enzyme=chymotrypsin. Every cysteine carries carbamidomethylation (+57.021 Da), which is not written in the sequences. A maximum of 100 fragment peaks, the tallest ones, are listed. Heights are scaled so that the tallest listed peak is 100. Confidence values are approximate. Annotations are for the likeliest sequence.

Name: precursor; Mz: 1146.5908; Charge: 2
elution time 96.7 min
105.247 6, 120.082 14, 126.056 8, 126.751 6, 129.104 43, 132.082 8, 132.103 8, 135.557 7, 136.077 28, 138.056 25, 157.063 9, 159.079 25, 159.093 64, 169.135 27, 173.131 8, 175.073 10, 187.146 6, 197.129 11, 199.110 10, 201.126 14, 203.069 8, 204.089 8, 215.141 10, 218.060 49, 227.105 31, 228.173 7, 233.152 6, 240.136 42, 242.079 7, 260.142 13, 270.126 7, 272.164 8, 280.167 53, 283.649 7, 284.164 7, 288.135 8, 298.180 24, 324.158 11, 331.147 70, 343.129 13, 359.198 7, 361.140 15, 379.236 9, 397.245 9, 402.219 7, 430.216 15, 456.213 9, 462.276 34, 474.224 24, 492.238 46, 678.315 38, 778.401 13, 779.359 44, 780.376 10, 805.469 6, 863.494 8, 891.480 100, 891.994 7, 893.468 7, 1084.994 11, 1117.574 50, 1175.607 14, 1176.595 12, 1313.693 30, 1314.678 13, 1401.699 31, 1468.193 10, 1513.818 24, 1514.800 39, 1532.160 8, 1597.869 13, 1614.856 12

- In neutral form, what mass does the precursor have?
  2291.167 Da, the result of (m/z minus 1.00728) times 2.

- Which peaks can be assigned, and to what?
  132.103: y1, 233.152: y2, 492.238: y5, 678.315: y6, 779.359: y7, 1175.607: y11, 1401.699: y13, 1514.800: y14, 218.060: b2, 331.147: b3, 430.216: b4, 778.401: b7, 891.480: b8, 1117.574: b10, 1313.693: b12, 1513.818: b14, 1614.856: b15, 215.141: y2-H2O, 272.164: y3-H2O, 359.198: y4-H2O, 474.224: y5-H2O, 1597.869: b15-NH3, 402.219: a4, 863.494: a8, 159.079: int(GT), 169.135: int(PV-CO), 173.131: int(VT-CO), 175.073: int(N(+0.98)S-CO), 197.129: int(PV), 199.110: int(PE-CO), 201.126: int(VT), 203.069: int(N(+0.98)S), 227.105: int(PE), 228.173: int(VK), 260.142: int(TW-CO), 270.126: int(TW-H2O), 280.167: int(PVT-H2O), 288.135: int(TW), 298.180: int(PVT), 324.158: int(PEP), 361.140: int(N(+0.98)SGT), 397.245: int(PVTV), 462.276: int(KGYL), 136.077: imm(Y), 159.093: imm(W)

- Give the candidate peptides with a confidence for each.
  GCLVKGYLPEPVTVTWN(+0.98)SGTL (prob. 99%)

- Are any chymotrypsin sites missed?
  3 found, after L3, Y7 and W16.

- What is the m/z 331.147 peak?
  m/z: 331.147 | Ion: b3 | Description: the first 3 residues (GCL), charge 1+

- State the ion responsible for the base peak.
  The peak at m/z 891.480 is b8: the first 8 residues (GCLVKGYL), charge 1+.